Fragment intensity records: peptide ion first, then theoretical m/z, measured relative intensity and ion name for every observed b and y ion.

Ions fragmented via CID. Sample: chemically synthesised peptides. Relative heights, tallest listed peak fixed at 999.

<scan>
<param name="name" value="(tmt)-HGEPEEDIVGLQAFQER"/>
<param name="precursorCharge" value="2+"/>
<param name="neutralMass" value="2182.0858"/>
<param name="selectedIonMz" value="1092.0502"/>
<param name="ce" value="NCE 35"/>
<masses>367.23 424.25 432.22 553.29 568.77 579.29 646.82 650.35 778.38 779.39 802.91 815.91 880.43 891.47 908.43 908.94 948.49 1004.99 1023.46 1047.56 1136.54 1160.64 1235.61 1275.67 1292.63 1404.71 1405.72 1533.75 1604.81 1630.81 1751.88 1759.85 1816.87 1879.94</masses>
<heights>150 70 10 739 20 50 40 120 160 230 20 20 40 80 170 50 460 40 869 200 170 999 300 240 90 200 220 90 40 969 30 50 320 20</heights>
<annotation>"b1" "b2" "y3" "b3" "b8++" "y4" "b10++" "b4" "y6" "b5" "b13++" "y14++" "y15++" "y7" "b6" "y16++" "y8" "b16++" "b7" "y9" "b8" "y10" "b9" "y11" "b10" "y12" "b11" "y13" "b13" "y14" "b14" "y15" "y16" "b15"</annotation>
</scan>

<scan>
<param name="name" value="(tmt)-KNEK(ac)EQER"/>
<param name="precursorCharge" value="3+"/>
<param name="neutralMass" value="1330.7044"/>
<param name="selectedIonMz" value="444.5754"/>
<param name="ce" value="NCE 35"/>
<masses>175.12 216.61 236.66 281.14 301.18 304.16 358.27 366.19 386.23 430.71 432.22 450.75 472.31 487.73 514.78 561.26 579.30 601.35 731.37 771.46 860.41</masses>
<heights>170 40 70 50 180 160 50 410 999 559 430 40 400 40 60 719 220 180 210 20 20</heights>
<annotation>"y1" "y3++" "b2++" "y4++" "b3++" "y2" "b1" "y5++" "b4++" "y6++" "y3" "b5++" "b2" "y7++" "b6++" "y4" "b7++" "b3" "y5" "b4" "y6"</annotation>
</scan>

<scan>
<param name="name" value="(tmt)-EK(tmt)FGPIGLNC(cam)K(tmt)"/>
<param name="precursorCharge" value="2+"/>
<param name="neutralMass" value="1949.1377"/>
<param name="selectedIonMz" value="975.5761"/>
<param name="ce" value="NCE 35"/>
<masses>359.21 376.28 536.31 544.31 594.36 650.35 650.91 716.47 763.43 787.94 796.47 820.45 863.54 920.56 933.54 1030.59 1087.61 1130.70 1187.72 1234.68 1300.80 1414.85 1574.88 1591.94</masses>
<heights>72 481 409 24 96 289 48 229 132 108 385 999 337 265 72 169 505 361 48 205 132 180 108 156</heights>
<annotation>"b1" "y1" "y2" "y8++" "b7++" "y3" "b8++" "b2" "y4" "b10++" "y10++" "y5" "b3" "b4" "y6" "y7" "y8" "b6" "b7" "y9" "b8" "b9" "b10" "y10"</annotation>
</scan>

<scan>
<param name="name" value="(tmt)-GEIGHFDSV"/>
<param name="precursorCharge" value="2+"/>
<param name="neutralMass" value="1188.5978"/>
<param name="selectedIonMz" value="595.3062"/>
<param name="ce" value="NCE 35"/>
<masses>205.12 362.20 416.23 435.74 467.21 493.25 529.32 536.77 604.27 661.29 723.40 774.38 870.47</masses>
<heights>10 370 70 220 30 999 70 539 20 30 270 20 30</heights>
<annotation>"y2" "b5++" "b2" "b6++" "y4" "b7++" "b3" "b8++" "y5" "y6" "b5" "y7" "b6"</annotation>
</scan>

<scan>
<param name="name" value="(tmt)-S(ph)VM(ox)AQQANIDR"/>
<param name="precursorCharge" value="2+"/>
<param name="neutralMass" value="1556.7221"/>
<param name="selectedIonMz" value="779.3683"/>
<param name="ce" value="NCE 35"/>
<masses>290.15 358.69 397.17 403.23 458.24 496.24 517.27 531.75 581.29 588.31 643.27 714.31 716.37 842.37 844.43 915.46 970.43 1041.46 1062.50 1155.51 1161.57 1268.59 1383.62</masses>
<heights>160 20 440 250 40 60 340 70 30 400 400 460 999 340 519 569 320 260 420 170 609 220 759</heights>
<annotation>"y2" "y6++" "b1" "y3" "y8++" "b2" "y4" "y9++" "y10++" "y5" "b3" "b4" "y6" "b5" "y7" "y8" "b6" "b7" "y9" "b8" "y10" "b9" "b10"</annotation>
</scan>

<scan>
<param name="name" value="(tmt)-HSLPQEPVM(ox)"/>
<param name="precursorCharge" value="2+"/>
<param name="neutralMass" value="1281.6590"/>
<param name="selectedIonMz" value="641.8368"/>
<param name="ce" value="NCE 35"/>
<masses>265.12 362.17 367.23 396.73 454.26 461.25 491.22 509.78 559.31 567.35 664.40 716.33 792.46 829.41 916.44 921.50 1117.62</masses>
<heights>50 599 30 20 50 110 60 110 250 769 10 579 170 20 20 999 60</heights>
<annotation>"y2" "y3" "b1" "b5++" "b2" "b6++" "y4" "b7++" "b8++" "b3" "b4" "y6" "b5" "y7" "y8" "b6" "b8"</annotation>
</scan>

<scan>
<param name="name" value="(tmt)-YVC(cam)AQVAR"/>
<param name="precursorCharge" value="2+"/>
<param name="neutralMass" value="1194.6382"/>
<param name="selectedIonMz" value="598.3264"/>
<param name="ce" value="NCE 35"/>
<masses>175.12 246.16 345.22 393.23 473.28 492.30 544.32 652.33 704.35 723.37 803.42 851.43 950.50 1021.53</masses>
<heights>140 50 80 549 70 440 270 509 609 280 999 959 579 549</heights>
<annotation>"y1" "y2" "y3" "b1" "y4" "b2" "y5" "b3" "y6" "b4" "y7" "b5" "b6" "b7"</annotation>
</scan>